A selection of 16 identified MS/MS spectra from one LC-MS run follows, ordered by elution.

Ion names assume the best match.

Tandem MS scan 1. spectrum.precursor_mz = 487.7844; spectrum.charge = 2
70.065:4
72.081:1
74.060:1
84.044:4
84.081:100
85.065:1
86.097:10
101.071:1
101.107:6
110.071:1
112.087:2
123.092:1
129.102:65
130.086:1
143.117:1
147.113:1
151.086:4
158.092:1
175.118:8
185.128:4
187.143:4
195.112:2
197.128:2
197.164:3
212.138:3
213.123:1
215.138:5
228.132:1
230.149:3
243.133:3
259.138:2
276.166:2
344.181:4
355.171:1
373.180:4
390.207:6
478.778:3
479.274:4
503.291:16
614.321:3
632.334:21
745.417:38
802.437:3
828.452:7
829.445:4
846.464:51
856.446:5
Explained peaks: y1 +R (175.12), y2 +T (276.17), y3 +N (390.21), y4 +I (503.29), y5 +E (632.33), y6 +L (745.42), y7 +T (846.46), b2 +KT (230.15), y1-NH3 (158.09), y2-NH3 (259.14), y3-NH3 (373.18), y5-H2O (614.32), y7-H2O (828.45), y7-NH3 (829.45), b2-H2O (212.14), b2-NH3 (213.12), a1 (101.11), precursor-H2O^2 (478.78), precursor-NH3^2 (479.27), internal-TL-CO (187.14), internal-TL-H2O (197.13), internal-TL (215.14), internal-IN (228.13), internal-LE (243.13), internal-TLE (344.18), imm(T) (74.06), imm(E-H2O) (84.04), imm(K-NH3) (84.08), imm(L/I) (86.10), imm(R-NH3) (112.09)
Proposed peptide: KTLEINTR (confidence 0.99)
Modifications: none; Monoisotopic mass: 973.5556 Da; Precursor error: -1.4 ppm; From protein: HSP90B (MEDL_30224, A0A8S3SEB5)

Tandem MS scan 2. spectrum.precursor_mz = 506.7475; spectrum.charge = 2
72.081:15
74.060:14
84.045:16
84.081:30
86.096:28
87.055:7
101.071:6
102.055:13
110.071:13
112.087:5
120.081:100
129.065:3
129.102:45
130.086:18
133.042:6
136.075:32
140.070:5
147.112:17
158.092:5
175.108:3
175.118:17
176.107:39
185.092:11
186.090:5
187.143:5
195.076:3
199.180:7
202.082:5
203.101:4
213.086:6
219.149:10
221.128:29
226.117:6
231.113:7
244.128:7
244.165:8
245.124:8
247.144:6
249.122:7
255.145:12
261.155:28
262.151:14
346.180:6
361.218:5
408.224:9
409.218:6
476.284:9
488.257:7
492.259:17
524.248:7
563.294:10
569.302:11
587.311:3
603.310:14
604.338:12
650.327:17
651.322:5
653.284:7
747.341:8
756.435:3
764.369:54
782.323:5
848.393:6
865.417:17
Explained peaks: y1 +R (175.12), y2 +S (262.15), y3 +V (361.22), y4 +M (492.26), y5 +A (563.29), y6 +S (650.33), y7 +N (764.37), y8 +T (865.42), b2 +FT (249.12), y1-NH3 (158.09), y2-NH3 (245.12), y7-NH3 (747.34), y8-NH3 (848.39), b2-H2O (231.11), a2 (221.13), imm(V) (72.08), imm(T) (74.06), imm(N) (87.06), imm(R-NH3) (112.09), imm(F) (120.08)
Proposed peptide: FTNSAMVSR (confidence 0.99)
Modifications: none; Monoisotopic mass: 1011.4808 Da; Precursor error: -0.3 ppm

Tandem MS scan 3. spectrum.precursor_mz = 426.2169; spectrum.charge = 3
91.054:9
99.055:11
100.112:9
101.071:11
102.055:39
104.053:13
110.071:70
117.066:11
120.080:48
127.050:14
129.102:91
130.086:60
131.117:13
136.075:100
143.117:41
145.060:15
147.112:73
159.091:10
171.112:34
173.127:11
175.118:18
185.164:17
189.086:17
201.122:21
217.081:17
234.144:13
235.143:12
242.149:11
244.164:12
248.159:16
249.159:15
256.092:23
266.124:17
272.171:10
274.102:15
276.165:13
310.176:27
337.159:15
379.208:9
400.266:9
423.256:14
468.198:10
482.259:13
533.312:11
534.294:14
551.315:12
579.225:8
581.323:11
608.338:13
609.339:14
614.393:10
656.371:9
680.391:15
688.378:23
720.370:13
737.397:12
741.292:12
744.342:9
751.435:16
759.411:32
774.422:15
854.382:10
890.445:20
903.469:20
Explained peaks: y1 +K (147.11), y2 +Y (310.18), y3 +L (423.26), y4 +Q (551.32), y4^2 (276.17), y5 +H (688.38), y6 +A (759.41), y7 +M (890.45), b2 +LG (171.11), b8 (854.38), y1-H2O (129.10), y1-NH3 (130.09), y4-NH3 (534.29), a2 (143.12), internal-GS-CO (117.07), internal-GS-H2O (127.05), internal-GS (145.06), internal-SE-CO (189.09), internal-SE (217.08), internal-QL (242.15), internal-GSE-H2O (256.09), internal-HQ (266.12), internal-GSE (274.10), internal-AHQ (337.16), internal-HQL (379.21), internal-MAHQ (468.20), imm(Q) (101.07), imm(E) (102.06), imm(M) (104.05), imm(H) (110.07), imm(Y) (136.08)
Proposed peptide: LGSEMAHQLYK (confidence 0.99)
Modifications: none; Monoisotopic mass: 1275.6282 Da; Precursor error: +0.6 ppm; From protein: ELMO1 (MEDL_18396, A0A8S3R6S7)

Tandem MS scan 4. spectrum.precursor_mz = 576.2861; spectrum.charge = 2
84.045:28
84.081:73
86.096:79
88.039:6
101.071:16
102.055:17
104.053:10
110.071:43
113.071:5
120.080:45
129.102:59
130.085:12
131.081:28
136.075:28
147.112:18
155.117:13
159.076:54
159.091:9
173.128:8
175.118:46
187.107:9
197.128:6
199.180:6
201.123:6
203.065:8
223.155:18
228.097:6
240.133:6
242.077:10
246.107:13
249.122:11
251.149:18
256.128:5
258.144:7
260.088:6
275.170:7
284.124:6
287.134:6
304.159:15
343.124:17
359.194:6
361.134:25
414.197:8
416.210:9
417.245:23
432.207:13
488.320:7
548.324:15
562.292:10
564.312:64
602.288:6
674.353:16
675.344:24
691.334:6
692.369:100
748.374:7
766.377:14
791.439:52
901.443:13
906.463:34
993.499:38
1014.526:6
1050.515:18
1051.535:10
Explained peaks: y1 +R (175.12), y2 +E (304.16), y3 +I (417.25), y4 +F (564.31), y5 +Q (692.37), y6 +V (791.44), y7 +D (906.46), y8 +S (993.50), y9 +G (1050.52), b2 +TG (159.08), b3 +S (246.11), b4 +D (361.13), y2-NH3 (287.13), y5-H2O (674.35), y5-NH3 (675.34), b3-H2O (228.10), b4-H2O (343.12), a2 (131.08), internal-SD (203.07), internal-GSD-H2O (242.08), internal-GSD (260.09), imm(E-H2O) (84.05), imm(L/I) (86.10), imm(D) (88.04), imm(Q) (101.07), imm(E) (102.06), imm(F) (120.08)
Proposed peptide: TGSDVQFIER (confidence 0.99)
Modifications: none; Monoisotopic mass: 1150.5619 Da; Precursor error: -3.6 ppm; From protein: UTP--glucose-1-phosphate uridylyltransferase (MEDL_63916, A0A8S3VF90)

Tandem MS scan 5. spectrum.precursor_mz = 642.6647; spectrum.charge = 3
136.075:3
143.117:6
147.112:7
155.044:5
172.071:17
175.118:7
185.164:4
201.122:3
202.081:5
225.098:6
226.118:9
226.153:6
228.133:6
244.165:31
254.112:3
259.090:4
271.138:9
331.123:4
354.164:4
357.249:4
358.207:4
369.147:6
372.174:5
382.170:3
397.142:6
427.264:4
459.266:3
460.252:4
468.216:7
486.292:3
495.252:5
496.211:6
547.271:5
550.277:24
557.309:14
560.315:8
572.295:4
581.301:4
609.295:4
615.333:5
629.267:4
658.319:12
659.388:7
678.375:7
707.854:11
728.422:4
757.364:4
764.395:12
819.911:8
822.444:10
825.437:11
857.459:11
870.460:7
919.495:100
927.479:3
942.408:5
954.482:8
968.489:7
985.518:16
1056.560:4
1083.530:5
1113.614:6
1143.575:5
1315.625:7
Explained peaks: y1 +R (175.12), y4 +AVN (459.27), y5 +T (560.32), y6 +V (659.39), y7 +Y (822.44), y8 +P (919.50), y8^2 (460.25), y9 +H (1056.56), y10 +S (1143.58), y10^2 (572.30), y12 +GD (1315.63), y12^2 (658.32), y13^2 +V (707.85), y14^2 +L (764.40), b2 +GN (172.07), b3 +V (271.14), y15-NH3^2 (819.91), b2-NH3 (155.04), b3-NH3 (254.11), b4-NH3 (382.17), b5-NH3 (495.25), internal-VT (201.12), internal-SH (225.10), internal-VQ (228.13), internal-GDSH (397.14), imm(Y) (136.08)
Proposed peptide: GNVQLVGDSHPYVTAVNR (confidence 0.99)
Modifications: none; Monoisotopic mass: 1924.9755 Da; Precursor error: -1.7 ppm; From protein: CYP4B1 (MEDL_1267, A0A8S3PP86)

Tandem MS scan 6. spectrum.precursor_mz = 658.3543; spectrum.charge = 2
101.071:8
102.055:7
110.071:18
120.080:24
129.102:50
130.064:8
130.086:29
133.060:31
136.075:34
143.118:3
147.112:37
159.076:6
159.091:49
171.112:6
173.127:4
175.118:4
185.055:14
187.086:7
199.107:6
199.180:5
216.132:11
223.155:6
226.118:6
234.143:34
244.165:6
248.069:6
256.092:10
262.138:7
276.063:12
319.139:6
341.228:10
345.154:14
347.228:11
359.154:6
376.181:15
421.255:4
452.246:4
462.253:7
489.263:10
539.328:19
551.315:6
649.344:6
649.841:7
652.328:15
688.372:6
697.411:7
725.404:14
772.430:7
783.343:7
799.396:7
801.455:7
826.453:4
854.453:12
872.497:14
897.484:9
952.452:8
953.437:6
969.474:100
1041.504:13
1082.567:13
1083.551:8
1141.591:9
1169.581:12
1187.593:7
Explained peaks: y1 +K (147.11), y2 +S (234.14), y3 +L (347.23), y4 +D (462.25), b3 +RLA (341.23), b5 +PT (539.33), b6 +W (725.40), b7 +E (854.45), b8 +D (969.47), b9 +L (1082.57), b10 +S (1169.58), y1-H2O (129.10), y1-NH3 (130.09), y2-H2O (216.13), y10-H2O (1141.59), b4-NH3 (421.26), b8-NH3 (952.45), a6 (697.41), a7 (826.45), precursor-H2O^2 (649.34), precursor-NH3^2 (649.84), internal-PT-CO (171.11), internal-PT (199.11), imm(E) (102.06), imm(W) (159.09)
Proposed peptide: RLAPTWEDLSK (confidence 0.99)
Modifications: none; Monoisotopic mass: 1314.6932 Da; Precursor error: +0.6 ppm
Likely interfering peptide: DC[Carbamidomethyl]AGNFYINDK, charge 2, m/z 658.78; its peaks: y2 (262.14), b2 (276.06), y3 (376.18), y4 (489.26), y5 (652.33), y6 (799.40)

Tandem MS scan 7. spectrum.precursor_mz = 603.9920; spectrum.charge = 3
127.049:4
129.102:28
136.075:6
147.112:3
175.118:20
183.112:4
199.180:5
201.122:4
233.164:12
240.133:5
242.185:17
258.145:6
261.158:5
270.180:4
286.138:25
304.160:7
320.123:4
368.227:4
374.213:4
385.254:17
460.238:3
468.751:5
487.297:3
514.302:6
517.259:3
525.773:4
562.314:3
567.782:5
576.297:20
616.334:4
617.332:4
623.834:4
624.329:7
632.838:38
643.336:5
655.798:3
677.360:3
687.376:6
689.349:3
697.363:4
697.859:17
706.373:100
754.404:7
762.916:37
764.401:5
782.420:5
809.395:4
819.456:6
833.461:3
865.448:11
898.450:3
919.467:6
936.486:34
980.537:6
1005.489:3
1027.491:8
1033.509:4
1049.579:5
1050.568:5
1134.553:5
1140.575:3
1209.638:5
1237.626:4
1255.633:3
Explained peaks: y1 +R (175.12), y3 +PI (385.25), y4 +E (514.30), y5 +E (643.34), y7^2 +HR (468.75), y8^2 +N (525.77), y9^2 +T (576.30), y10^2 +L (632.84), y11^2 +F (706.37), y12^2 +L (762.92), y13^2 +L (819.46), b3 +GDL (286.14), y3-NH3 (368.23), y7-NH3 (919.47), y7-NH3^2 (460.24), y8-NH3 (1033.51), y8-NH3^2 (517.26), y9-NH3 (1134.55), y9-NH3^2 (567.78), y10-H2O^2 (623.83), y10-NH3^2 (624.33), y11-H2O^2 (697.36), y11-NH3^2 (697.86), y12-NH3^2 (754.40), a3 (258.15), internal-LF-CO (233.16), internal-LF (261.16)
Proposed peptide: GDLLFLTNHREEPIR (confidence 0.99)
Modifications: none; Monoisotopic mass: 1808.9533 Da; Precursor error: +0.5 ppm; From protein: Signal peptidase complex catalytic subunit SEC11 (MEDL_33669, A0A8S3SJ12)

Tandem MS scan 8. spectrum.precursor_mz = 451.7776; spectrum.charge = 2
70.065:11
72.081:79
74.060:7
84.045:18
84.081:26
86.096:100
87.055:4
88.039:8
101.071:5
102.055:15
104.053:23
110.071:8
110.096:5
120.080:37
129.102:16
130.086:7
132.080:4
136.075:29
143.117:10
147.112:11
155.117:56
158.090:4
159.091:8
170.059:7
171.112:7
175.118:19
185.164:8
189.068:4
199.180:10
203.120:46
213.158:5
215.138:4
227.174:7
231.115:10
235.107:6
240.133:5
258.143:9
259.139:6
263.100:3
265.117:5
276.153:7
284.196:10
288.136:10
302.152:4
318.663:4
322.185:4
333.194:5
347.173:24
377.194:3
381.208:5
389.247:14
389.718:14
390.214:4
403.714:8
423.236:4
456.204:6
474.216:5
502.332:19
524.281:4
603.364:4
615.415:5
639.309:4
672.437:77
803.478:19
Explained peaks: y1 +R (175.12), y3 +IT (389.25), y4 +L (502.33), y5 +L (615.42), y6 +G (672.44), y7 +M (803.48), b2 +VM (231.12), b3 +G (288.14), y1-NH3 (158.09), y2-NH3 (259.14), a2 (203.12), internal-GL-CO (143.12), internal-GL (171.11), internal-MG (189.07), internal-LL-CO (199.18), internal-IT (215.14), internal-LL (227.17), internal-GLL (284.20), internal-MGL (302.15), imm(V) (72.08), imm(T) (74.06), imm(L/I) (86.10), imm(M) (104.05)
Proposed peptide: VMGLLITR (confidence 0.99)
Modifications: none; Monoisotopic mass: 901.5419 Da; Precursor error: -1.4 ppm; From protein: Uncharacterized protein (MEDL_4328, A0A8S3Q444)

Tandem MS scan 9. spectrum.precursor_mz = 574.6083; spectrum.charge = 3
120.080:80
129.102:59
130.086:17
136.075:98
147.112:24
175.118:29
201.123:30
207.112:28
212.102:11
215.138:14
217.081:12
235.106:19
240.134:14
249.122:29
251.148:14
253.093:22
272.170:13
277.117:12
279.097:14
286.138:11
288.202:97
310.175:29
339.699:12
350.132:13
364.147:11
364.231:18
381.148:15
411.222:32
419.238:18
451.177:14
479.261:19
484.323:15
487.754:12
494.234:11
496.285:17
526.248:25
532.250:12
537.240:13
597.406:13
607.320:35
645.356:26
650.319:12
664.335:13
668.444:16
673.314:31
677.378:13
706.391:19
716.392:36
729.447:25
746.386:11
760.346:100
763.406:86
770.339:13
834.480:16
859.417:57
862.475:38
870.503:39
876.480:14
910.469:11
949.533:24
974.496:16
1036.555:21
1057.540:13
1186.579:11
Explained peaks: y1 +R (175.12), y2 +L (288.20), y5 +LED (645.36), y6 +A (716.39), y8 +GH (910.47), y9 +F (1057.54), y10 +E (1186.58), b2 +YD (279.10), imm(F) (120.08), imm(Y) (136.08)
Proposed peptide: YDEKEFGHALEDLR (confidence 0.99)
Modifications: none; Monoisotopic mass: 1720.8057 Da; Precursor error: -1.5 ppm; From protein: BICD (MEDL_60630, A0A8S3V3Q7)
Likely interfering peptide: LLHDQVGVVSFDTYK, charge 3, m/z 574.30; its peaks: y1 (147.11), y2 (310.18), b3 (364.23), y3 (411.22), b4 (479.26), y4 (526.25), b5 (607.32), y5 (673.31), b6 (706.39), y6 (760.35), b7 (763.41), y7 (859.42), b8 (862.48)

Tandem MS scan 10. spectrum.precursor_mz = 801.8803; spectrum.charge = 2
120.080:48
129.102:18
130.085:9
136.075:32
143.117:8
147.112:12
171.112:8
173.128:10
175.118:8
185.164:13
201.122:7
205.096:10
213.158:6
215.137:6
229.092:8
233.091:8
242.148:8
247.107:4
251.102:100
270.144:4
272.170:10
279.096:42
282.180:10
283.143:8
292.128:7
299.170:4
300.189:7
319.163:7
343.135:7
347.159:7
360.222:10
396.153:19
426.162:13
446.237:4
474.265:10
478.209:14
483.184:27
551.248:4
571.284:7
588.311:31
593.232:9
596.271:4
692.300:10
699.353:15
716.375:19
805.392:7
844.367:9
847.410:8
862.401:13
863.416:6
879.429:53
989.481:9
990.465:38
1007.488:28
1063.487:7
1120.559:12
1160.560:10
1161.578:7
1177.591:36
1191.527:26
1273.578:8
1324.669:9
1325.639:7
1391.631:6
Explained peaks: y1 +K (147.11), y3 +NV (360.22), y4 +N (474.27), y5 +N (588.31), y6 +Q (716.38), y7 +Y (879.43), y8 +Q (1007.49), y9 +L (1120.56), y10 +G (1177.59), y11 +F (1324.67), b2 +DY (279.10), b3 +F (426.16), b4 +G (483.18), b5 +L (596.27), y1-H2O (129.10), y1-NH3 (130.09), y5-NH3 (571.28), y7-NH3 (862.40), y8-NH3 (990.47), y10-NH3 (1160.56), a2 (251.10), internal-GL-CO (143.12), internal-GL (171.11), internal-FG (205.10), internal-NN (229.09), internal-LQ (242.15), internal-QY (292.13), internal-GLQ (299.17), internal-NNN (343.14), internal-FGLQ (446.24), imm(F) (120.08), imm(Y) (136.08)
Proposed peptide: DYFGLQYQNNNVK (confidence 0.99)
Modifications: none; Monoisotopic mass: 1601.7474 Da; Precursor error: -0.9 ppm; From protein: Protein 4.1 homolog,Cytoskeletal protein 4.1,Band 4.1-like protein 1,Band 4.1-like protein 2,Protein 4.1,Band 4.1-like protein 3 (MEDL_32026, A0A8S3SC82)
Likely interfering peptide: LVSIGAEEIVDGNC[Carbamidomethyl]K, charge 2, m/z 802.40; its peaks: b2 (213.16), b3 (300.19), y4 (478.21), y5 (593.23), y6 (692.30), y11 (1191.53)

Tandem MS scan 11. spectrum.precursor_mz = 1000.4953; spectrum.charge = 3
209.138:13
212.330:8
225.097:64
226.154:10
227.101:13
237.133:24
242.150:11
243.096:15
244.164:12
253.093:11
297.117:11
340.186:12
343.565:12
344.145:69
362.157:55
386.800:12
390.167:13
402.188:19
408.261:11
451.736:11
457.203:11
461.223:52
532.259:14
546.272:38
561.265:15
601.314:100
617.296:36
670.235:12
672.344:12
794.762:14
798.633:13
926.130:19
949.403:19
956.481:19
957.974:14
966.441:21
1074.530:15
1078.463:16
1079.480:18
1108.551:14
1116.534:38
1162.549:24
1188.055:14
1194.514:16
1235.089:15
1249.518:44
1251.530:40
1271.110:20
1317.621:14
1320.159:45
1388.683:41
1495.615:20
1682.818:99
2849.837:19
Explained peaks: y4 (546.27), y5 +A (617.30), y10 (1116.53), y12^2 +NL (672.34), y15 +PIE (1682.82), b2 +SH (225.10), b3 +H (362.16), b4 +V (461.22), b5 +A (532.26), b9 (966.44), b12 +LTH (1317.62), y20-H2O^2 (1108.55), b3-H2O (344.15), b11-H2O (1162.55), internal-HV-CO (209.14), internal-HV (237.13), internal-LGA (242.15), internal-PIE (340.19)
Proposed peptide: SHHVAFSAELTHPIENLGAEEIAHFDK (confidence 0.90)
Modifications: none; Monoisotopic mass: 2998.4573 Da; Precursor error: +2.2 ppm

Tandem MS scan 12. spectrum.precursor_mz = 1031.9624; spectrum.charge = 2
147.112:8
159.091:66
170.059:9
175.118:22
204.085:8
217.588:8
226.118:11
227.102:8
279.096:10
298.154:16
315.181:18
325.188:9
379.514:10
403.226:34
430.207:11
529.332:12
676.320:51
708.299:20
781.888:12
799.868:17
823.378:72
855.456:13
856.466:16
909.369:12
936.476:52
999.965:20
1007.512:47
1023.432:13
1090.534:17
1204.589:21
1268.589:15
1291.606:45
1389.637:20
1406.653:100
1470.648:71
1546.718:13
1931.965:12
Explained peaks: y1 +R (175.12), y3 +VE (403.23), y6 +GTD (676.32), y8 +LF (936.48), y9 +A (1007.51), y11 +NM[Oxidation] (1268.59), y13 +DS (1470.65), y14^2 +K (799.87), b2 +YD (279.10), b5 +WKD (708.30), b7 +SN (909.37), y11-CH4SO (1204.59), y13-CH4SO (1406.65), precursor-CH4SO^2 (999.97), precursor-NH3^2 (1023.43), internal-WK (315.18), internal-DWK (430.21), imm(W) (159.09)
Proposed peptide: YDWKDSNM[Oxidation]ALFGTDVER (confidence 0.99)
Modifications: oxidation on M8; Monoisotopic mass: 2061.9102 Da; Precursor error: +0.0 ppm; From protein: Actin-modulator (MEDL_13851, A0A8S3QXW2)

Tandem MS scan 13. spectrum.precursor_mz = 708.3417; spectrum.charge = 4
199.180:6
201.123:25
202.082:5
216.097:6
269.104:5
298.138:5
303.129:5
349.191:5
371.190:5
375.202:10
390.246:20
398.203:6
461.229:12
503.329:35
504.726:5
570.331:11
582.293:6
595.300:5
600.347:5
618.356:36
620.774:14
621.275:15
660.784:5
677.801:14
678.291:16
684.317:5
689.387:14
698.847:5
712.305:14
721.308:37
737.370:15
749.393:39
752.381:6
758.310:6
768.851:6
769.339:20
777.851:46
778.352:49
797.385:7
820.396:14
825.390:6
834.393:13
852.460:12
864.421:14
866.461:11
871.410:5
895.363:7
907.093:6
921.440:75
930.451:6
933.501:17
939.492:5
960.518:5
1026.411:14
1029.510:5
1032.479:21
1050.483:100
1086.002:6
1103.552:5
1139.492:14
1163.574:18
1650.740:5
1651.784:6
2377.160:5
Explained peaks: y3 +SKR (390.25), y4 +L (503.33), y5 +D (618.36), y6 +M (749.39), y6^2 (375.20), y7 +D (864.42), y8 +G (921.44), y8^2 (461.23), y9 +E (1050.48), y10 +I (1163.57), y10^2 (582.29), y15 (1650.74), y19^2 (1086.00), b2 +IS (201.12), b7 (797.39), b14^2 (777.85), b15^2 +L (834.39), y5-H2O (600.35), y9-H2O (1032.48), b3-NH3 (298.14), b4-H2O (398.20), b14-H2O^2 (768.85), b14-NH3^2 (769.34), b15-H2O^2 (825.39), internal-SN (202.08), internal-NT (216.10), internal-MH (269.10), internal-SNT (303.13), b14^2+i (778.35)
Proposed peptide: ISNTLMHVFHSDGDLIEGDMDLSKR (confidence 0.99)
Modifications: none; Monoisotopic mass: 2829.3426 Da; Precursor error: -1.7 ppm

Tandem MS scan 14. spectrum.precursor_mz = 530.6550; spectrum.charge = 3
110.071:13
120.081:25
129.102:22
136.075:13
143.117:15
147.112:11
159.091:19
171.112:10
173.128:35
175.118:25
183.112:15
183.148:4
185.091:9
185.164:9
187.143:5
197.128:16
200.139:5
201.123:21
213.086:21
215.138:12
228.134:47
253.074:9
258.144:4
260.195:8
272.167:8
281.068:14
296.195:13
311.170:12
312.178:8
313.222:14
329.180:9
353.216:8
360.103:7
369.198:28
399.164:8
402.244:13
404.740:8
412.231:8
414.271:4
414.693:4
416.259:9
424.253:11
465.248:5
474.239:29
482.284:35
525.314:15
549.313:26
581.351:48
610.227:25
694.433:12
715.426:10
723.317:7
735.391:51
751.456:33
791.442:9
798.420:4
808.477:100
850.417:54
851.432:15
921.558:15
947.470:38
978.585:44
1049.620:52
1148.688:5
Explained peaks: y1 +R (175.12), y2 +H (312.18), y3 +G (369.20), y4 +L (482.28), y5 +V (581.35), y6 +I (694.43), y7 +G (751.46), y8 +G (808.48), y8^2 (404.74), y9 +L (921.56), y10 +G (978.59), y11 +A (1049.62), y11^2 (525.31), y12 +V (1148.69), b3 +AGV (228.13), b5-H2O (424.25), a3 (200.14), internal-VA-CO (143.12), internal-VA (171.11), internal-TV-CO (173.13), internal-TV-H2O (183.11), internal-IT-CO (187.14), internal-IT-H2O (197.13), internal-TV (201.12), internal-IT (215.14), internal-TVAG (329.18), imm(H) (110.07)
Proposed peptide: AGVITVAGLGGIVLGHR (confidence 0.98)
Modifications: none; Monoisotopic mass: 1588.9413 Da; Precursor error: +1.2 ppm; From protein: MICOS complex subunit (MEDL_54355, A0A8S3UHE8)

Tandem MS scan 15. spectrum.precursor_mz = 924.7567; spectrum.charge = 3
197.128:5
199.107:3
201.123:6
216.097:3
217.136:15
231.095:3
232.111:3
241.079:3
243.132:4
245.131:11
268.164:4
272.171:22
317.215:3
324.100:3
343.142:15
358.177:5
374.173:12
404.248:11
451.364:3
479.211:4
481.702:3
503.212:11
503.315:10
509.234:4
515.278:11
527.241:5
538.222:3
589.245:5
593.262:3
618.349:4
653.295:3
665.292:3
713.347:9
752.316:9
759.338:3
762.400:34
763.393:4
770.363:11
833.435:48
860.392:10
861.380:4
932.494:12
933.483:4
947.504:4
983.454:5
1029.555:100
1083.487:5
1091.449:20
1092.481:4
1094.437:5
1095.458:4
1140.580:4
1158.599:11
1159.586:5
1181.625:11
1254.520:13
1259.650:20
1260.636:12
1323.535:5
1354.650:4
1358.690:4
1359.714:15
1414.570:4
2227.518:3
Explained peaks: y3 +GIK (317.22), y4 +S (404.25), y5 +V (503.32), y6 +D (618.35), y8 +GS (762.40), y9 +A (833.44), y10 +V (932.49), y11 +P (1029.56), y11^2 (515.28), y12 +E (1158.60), y13 +T (1259.65), y14 +V (1358.69), b2 +ML (245.13), b3 +E (374.17), b4 +E (503.21), b6 +PL (713.35), b7 +M[Oxidation] (860.39), b9 +C[Carbamidomethyl]A (1091.45), b10 +Y (1254.52), b11 +C[Carbamidomethyl] (1414.57), y12-H2O (1140.58), a2 (217.14), internal-PV (197.13), internal-VT (201.12), internal-AGS (216.10), internal-TE (231.10), internal-LE (243.13), internal-PVA (268.16), internal-YC[Carbamidomethyl] (324.10), internal-PLM[Oxidation] (358.18), internal-PVAGSD (527.24), internal-PLM[Oxidation]C[Carbamidomethyl]A (589.25)
Proposed peptide: MLEEPLM[Oxidation]C[Carbamidomethyl]AYC[Carbamidomethyl]VTEPVAGSDVSGIK (confidence 0.99)
Modifications: oxidation on M7, carbamidomethylation on C8 and carbamidomethylation on C11; Monoisotopic mass: 2771.2526 Da; Precursor error: -1.6 ppm; From protein: Medium-chain specific acyl-CoA dehydrogenase, mitochondrial (MEDL_58753, A0A8S3UN61)

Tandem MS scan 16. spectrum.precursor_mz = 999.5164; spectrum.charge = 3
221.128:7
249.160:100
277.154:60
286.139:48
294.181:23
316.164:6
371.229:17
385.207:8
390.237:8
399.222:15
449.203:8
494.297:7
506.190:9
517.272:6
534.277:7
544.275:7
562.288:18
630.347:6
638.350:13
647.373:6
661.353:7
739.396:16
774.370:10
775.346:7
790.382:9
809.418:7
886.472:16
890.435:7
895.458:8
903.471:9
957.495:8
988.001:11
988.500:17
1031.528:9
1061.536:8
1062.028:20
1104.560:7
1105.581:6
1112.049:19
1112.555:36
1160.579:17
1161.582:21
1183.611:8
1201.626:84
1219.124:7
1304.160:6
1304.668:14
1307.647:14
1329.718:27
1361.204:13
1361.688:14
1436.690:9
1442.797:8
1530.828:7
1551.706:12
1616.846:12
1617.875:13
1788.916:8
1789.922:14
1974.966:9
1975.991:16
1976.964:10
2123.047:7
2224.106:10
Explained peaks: y2 +FK (294.18), y4 +TV (494.30), y6 +GS (638.35), y7 +T (739.40), y8 +F (886.47), y9 +A (957.50), y10 +F (1104.56), y11 +P (1201.63), y12 +K (1329.72), y13 +I (1442.80), y15 +SS (1616.85), y17 +GD (1788.92), y19 +GE (1974.97), y19^2 (988.00), y20^2 +F (1061.54), y21^2 +T (1112.05), y22^2 +V (1161.58), y25^2 +GDI (1304.16), b2 +YL (277.15), b3 +L (390.24), b5 +GD (562.29), y11-H2O (1183.61), b5-H2O (544.28), a2 (249.16), internal-LGD (286.14), internal-PFA (316.16), internal-GDIV (385.21), internal-LLGD (399.22), y19^2+i (988.50), y21^2+i (1112.56), y25^2+i (1304.67), y17+i (1789.92)
Proposed peptide: YLLGDIVTFGEGDSSIKPFAFTGSTVFK (confidence 0.99)
Modifications: none; Monoisotopic mass: 2995.5219 Da; Precursor error: +1.8 ppm; From protein: Uncharacterized protein (MEDL_18151, A0A8S3R3D8)

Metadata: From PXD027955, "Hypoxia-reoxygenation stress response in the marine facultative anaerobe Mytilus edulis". Material from Mytilus edulis was analysed. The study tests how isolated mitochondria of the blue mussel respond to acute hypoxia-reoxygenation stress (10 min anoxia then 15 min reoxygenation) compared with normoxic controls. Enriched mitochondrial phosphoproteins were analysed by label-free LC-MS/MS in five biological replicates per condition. Sample conditions: material: digestive gland mitochondria; extract: phosphoprotein enrichment; treatment: hypoxia-reoxygenation (10 min anoxia, 15 min reoxygenation). The peptides come from proteins digested with trypsin. MS instrument: Q Exactive.